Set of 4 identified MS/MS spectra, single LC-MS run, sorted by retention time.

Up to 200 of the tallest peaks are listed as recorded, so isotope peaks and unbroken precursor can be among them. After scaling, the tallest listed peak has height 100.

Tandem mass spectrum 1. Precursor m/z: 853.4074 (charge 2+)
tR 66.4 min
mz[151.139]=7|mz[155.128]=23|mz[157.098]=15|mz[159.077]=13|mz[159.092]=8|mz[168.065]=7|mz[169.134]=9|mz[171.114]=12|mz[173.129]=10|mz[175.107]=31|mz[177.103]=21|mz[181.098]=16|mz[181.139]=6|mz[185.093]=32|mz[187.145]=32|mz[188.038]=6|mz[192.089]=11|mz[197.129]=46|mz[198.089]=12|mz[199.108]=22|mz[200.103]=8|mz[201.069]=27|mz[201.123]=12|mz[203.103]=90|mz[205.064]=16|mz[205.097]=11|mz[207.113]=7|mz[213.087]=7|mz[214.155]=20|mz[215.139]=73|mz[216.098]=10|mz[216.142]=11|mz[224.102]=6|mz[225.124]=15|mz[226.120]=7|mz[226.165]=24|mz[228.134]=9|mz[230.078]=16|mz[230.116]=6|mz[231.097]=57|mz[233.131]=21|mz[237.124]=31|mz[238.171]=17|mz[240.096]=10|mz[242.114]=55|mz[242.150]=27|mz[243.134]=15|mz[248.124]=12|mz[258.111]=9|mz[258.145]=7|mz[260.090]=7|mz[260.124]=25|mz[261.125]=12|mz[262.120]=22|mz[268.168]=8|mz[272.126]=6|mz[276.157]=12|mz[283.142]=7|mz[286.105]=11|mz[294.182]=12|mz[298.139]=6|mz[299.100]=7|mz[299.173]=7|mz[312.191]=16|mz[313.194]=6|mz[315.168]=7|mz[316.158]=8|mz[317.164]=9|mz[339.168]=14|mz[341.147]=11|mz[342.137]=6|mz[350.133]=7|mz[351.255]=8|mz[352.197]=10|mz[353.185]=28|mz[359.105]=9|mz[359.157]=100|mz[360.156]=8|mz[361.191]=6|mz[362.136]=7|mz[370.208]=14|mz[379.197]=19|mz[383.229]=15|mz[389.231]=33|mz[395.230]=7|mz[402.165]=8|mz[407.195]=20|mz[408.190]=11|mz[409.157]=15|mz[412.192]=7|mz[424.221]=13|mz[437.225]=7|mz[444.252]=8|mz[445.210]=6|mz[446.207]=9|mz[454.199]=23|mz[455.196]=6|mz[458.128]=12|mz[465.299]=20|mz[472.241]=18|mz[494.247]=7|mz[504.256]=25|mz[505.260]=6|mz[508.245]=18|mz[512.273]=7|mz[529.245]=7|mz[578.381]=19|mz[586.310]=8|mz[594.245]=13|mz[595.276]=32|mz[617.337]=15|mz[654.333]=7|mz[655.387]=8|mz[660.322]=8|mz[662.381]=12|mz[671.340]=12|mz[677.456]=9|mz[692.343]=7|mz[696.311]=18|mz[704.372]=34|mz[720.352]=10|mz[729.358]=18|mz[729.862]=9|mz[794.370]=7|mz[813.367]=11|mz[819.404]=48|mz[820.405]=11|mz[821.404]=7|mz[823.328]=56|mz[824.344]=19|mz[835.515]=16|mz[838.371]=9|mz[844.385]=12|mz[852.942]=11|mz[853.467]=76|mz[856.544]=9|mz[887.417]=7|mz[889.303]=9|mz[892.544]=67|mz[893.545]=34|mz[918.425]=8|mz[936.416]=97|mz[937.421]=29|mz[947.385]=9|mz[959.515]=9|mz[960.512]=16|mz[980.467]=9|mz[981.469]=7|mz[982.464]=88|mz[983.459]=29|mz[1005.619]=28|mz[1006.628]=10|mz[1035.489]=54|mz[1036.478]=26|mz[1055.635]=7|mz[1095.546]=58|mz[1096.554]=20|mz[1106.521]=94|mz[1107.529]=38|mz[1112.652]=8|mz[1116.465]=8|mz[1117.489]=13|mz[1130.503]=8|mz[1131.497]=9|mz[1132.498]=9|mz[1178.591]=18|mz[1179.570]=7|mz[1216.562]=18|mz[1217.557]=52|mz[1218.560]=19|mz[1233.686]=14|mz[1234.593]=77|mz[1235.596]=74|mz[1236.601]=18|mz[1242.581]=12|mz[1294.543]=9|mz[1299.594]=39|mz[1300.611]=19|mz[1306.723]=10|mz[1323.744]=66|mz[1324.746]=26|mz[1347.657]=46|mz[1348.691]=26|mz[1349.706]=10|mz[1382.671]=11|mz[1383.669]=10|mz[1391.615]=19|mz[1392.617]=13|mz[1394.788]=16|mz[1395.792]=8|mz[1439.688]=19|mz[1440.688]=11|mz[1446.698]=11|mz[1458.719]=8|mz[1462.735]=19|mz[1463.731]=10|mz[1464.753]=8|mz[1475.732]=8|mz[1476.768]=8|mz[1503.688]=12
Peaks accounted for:
y2: 276.157
y3: 407.195
y4: 508.245
y5: 595.276
y6: 823.328
y7: 936.416
y8: 1035.489
y9: 1106.521
y10: 1234.593
y11: 1347.657
y12: 1475.732
b2: 231.097
b3: 359.157
b4: 472.241
b6: 671.340
y2-H2O: 258.145
y10-H2O: 1216.562
y10-NH3: 1217.557
y12-H2O 2+: 729.358
y13-NH3 2+: 794.370
b2-H2O: 213.087
b3-H2O: 341.147
a2: 203.103
int(QAV): 299.173
int(TME): 362.136
int(QLQ): 370.208
b3 M+1: 360.156
y12-H2O 2+ M+1: 729.862
y7 M+1: 937.421
y9 M+1: 1107.529
y10-NH3 M+1: 1218.560
y10 M+1: 1235.596
y10 M+2: 1236.601
Proposed sequence: TEQLQAVLC[+125.0477]STMEK (90%)

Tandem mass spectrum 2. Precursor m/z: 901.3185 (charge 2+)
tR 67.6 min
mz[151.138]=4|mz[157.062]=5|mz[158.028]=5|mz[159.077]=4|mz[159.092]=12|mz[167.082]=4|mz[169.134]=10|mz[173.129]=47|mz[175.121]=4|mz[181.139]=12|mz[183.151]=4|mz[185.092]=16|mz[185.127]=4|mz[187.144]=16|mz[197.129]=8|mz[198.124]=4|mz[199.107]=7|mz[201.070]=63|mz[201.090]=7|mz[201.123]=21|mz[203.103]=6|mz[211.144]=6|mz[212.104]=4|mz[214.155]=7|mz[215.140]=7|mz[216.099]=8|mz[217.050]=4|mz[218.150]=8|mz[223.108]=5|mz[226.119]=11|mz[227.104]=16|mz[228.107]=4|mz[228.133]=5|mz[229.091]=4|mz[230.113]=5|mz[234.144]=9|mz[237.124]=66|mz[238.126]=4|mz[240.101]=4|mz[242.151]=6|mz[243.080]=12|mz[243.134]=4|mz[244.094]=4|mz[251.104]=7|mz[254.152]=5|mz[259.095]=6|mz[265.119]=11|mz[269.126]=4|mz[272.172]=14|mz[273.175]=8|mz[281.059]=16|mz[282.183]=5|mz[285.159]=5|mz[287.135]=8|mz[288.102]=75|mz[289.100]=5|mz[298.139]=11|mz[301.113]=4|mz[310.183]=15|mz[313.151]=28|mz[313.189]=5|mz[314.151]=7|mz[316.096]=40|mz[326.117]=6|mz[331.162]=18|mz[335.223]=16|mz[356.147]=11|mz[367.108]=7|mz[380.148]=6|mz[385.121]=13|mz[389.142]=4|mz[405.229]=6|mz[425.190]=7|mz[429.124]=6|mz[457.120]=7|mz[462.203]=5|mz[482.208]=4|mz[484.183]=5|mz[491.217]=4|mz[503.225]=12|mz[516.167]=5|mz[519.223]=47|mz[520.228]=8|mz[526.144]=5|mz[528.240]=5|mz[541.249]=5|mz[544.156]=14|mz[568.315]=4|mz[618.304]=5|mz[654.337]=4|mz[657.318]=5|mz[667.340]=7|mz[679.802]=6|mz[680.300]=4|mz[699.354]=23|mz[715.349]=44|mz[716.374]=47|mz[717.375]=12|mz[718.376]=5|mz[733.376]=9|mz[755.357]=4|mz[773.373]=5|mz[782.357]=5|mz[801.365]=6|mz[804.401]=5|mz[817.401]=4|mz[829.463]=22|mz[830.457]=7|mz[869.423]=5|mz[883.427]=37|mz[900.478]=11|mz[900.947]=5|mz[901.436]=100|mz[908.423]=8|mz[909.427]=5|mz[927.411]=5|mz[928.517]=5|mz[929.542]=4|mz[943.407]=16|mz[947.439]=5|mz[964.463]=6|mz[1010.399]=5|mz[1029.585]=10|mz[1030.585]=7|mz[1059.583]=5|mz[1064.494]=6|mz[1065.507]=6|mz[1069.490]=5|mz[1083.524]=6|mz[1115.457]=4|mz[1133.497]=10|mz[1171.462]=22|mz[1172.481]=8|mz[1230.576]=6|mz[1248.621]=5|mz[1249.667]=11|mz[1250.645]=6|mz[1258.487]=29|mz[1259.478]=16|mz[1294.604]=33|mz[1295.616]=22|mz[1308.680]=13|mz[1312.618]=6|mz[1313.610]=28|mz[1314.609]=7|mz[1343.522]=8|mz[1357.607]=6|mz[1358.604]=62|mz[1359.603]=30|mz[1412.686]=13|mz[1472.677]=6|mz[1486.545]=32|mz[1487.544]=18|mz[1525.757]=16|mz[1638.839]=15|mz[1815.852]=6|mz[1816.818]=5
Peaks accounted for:
y2: 234.144
y3: 462.203
y4: 519.223
y5: 618.304
y6: 715.349
y7: 943.407
y8: 1171.462
y9: 1258.487
y10: 1486.545
b2: 316.096
b3: 544.156
b3-H2O: 526.144
a2: 288.102
a3: 516.167
int(PVG): 254.152
int(C[+125.0477]PVG): 482.208
y4 M+1: 520.228
y10 M+1: 1487.544
Proposed sequence: SC[+125.0477]C[+125.0477]SC[+125.0477]C[+125.0477]PVGC[+125.0477]SK (90%)

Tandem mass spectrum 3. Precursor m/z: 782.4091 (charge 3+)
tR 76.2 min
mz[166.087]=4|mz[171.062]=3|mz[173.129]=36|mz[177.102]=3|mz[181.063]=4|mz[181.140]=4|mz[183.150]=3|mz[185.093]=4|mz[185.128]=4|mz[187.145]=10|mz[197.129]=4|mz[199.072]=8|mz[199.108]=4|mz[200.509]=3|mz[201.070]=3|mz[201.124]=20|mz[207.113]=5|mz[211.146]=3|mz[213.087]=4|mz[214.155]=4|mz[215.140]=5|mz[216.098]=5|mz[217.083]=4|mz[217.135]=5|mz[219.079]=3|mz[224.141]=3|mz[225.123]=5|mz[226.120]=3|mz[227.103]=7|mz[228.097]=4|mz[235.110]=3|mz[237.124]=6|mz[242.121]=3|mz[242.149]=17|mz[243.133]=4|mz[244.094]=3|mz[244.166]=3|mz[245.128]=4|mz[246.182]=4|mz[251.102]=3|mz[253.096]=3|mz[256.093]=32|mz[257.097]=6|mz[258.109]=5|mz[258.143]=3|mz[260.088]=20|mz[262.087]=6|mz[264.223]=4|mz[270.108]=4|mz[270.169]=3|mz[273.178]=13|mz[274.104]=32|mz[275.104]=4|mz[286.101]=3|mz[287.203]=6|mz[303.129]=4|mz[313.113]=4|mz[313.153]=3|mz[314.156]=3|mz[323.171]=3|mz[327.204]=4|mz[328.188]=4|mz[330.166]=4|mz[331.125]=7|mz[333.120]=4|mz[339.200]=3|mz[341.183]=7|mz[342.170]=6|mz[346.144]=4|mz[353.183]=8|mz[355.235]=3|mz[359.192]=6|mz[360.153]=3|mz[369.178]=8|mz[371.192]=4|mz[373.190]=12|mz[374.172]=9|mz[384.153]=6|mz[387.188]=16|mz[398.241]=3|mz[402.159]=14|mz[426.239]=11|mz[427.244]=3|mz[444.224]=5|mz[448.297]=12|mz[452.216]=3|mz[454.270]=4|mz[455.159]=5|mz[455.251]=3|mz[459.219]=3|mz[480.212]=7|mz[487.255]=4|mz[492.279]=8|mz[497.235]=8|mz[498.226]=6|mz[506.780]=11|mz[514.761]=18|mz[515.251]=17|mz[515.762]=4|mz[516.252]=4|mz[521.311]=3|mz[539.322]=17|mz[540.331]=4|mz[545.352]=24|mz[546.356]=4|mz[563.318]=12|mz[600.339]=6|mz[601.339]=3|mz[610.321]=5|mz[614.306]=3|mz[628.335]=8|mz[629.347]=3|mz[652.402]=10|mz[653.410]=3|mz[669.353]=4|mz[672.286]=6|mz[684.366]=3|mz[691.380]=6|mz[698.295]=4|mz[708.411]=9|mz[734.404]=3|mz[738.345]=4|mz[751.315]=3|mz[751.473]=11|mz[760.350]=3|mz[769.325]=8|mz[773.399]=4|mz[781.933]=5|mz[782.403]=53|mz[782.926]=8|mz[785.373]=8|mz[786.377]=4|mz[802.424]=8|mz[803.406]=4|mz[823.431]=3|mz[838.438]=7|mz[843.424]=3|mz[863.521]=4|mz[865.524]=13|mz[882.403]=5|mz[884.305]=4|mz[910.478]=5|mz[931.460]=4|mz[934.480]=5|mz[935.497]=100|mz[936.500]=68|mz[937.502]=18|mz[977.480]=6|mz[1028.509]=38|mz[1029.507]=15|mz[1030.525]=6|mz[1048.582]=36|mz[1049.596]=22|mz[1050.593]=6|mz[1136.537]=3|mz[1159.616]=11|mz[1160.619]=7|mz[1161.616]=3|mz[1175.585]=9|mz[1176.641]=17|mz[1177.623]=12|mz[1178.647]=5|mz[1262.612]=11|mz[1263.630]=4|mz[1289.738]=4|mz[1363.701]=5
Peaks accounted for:
y7: 802.424
y8: 931.460
y9: 1028.509
y9 2+: 514.761
y10: 1175.585
y11: 1262.612
b2: 185.093
b3: 313.153
b4: 426.239
b5: 539.322
b6: 652.402
b7: 751.473
b8: 865.524
b5-H2O: 521.311
a4: 398.241
precursor 3+: 782.403
b4 M+1: 427.244
b5 M+1: 540.331
b6 M+1: 653.410
y9 M+1: 1029.507
Proposed sequence: SPQLILVNM[+15.9949]ASFPEC[+125.0477]TAAAIK (90%)

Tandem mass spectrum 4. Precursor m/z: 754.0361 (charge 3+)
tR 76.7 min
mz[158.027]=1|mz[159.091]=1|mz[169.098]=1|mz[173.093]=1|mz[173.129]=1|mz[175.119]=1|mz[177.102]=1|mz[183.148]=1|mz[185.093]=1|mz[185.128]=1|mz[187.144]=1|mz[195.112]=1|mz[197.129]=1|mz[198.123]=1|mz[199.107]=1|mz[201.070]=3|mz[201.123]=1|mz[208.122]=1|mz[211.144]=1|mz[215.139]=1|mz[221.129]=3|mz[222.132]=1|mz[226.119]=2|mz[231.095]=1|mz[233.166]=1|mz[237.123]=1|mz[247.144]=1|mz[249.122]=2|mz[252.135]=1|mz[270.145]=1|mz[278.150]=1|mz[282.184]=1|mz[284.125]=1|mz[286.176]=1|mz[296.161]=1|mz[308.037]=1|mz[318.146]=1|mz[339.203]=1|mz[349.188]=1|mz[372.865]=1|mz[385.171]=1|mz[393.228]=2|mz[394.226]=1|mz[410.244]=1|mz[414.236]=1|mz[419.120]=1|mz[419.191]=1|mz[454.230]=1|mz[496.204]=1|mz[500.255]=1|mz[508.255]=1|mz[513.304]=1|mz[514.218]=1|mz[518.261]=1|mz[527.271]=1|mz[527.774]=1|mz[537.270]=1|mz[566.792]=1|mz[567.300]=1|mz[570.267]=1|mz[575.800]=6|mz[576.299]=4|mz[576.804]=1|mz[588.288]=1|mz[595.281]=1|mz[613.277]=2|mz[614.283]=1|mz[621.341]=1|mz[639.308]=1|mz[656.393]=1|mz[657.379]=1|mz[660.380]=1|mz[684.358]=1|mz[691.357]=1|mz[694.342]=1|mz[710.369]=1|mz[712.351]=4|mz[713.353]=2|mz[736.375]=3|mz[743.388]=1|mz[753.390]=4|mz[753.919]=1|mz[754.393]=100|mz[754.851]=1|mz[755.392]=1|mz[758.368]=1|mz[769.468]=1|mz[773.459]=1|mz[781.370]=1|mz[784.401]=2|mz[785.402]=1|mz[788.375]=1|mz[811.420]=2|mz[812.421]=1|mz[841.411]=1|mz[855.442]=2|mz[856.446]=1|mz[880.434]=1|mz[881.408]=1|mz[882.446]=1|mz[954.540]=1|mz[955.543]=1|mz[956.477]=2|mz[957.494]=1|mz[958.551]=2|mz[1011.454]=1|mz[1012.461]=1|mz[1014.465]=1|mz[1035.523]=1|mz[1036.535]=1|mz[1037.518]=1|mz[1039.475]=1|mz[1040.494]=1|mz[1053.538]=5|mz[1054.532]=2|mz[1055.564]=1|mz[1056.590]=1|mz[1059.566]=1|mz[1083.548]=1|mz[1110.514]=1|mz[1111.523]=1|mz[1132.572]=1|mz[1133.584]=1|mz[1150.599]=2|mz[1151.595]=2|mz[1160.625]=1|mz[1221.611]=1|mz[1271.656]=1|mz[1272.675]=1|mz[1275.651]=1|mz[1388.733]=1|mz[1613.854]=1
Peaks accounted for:
y1: 175.119
y3: 393.228
y4: 508.255
y5: 621.341
y6: 784.401
y7: 855.442
y8: 956.477
y9: 1053.538
y9 2+: 527.271
y10: 1150.599
y10 2+: 575.800
y11: 1221.611
b2: 197.129
b6: 613.277
b7: 712.351
b8: 811.420
b9: 1039.475
b10: 1110.514
y9-H2O: 1035.523
y9-H2O 2+: 518.261
y10-H2O: 1132.572
y10-H2O 2+: 566.792
y15-NH3 2+: 880.434
b6-H2O: 595.281
b7-H2O: 694.342
a7: 684.358
int(PA): 169.098
int(TA): 173.093
int(PP): 195.112
int(PT): 199.107
int(PTA-H2O): 252.135
int(PTA): 270.145
int(PPT-H2O): 278.150
int(PAD): 284.125
int(PPT): 296.161
int(PADT): 385.171
int(PADTE): 514.218
y9 2+ M+1: 527.774
y10 2+ M+1: 576.299
y10 2+ M+2: 576.804
b6 M+1: 614.283
b7 M+1: 713.353
y6 M+1: 785.402
b8 M+1: 812.421
y7 M+1: 856.446
y9-H2O M+1: 1036.535
b10 M+1: 1111.523
y10-H2O M+1: 1133.584
y10 M+1: 1151.595
Proposed sequence: VPADTEVVC[+125.0477]APPTAYIDFAR (90%)

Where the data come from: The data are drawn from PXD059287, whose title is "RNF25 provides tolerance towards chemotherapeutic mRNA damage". Organism(s): Homo sapiens. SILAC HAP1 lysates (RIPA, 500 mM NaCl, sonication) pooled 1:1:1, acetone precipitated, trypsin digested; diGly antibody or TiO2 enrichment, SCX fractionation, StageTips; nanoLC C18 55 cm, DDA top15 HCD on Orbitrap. Recorded for this sample: strain: HAP1; material: cells; dose: 5 µM; time: 4 hours; extract: diGly (ubiquitin remnant) peptide enrichment. The peptides come from proteins digested with trypsin. For these measurements the instrument was Q Exactive Plus and fragmentation was done by HCD.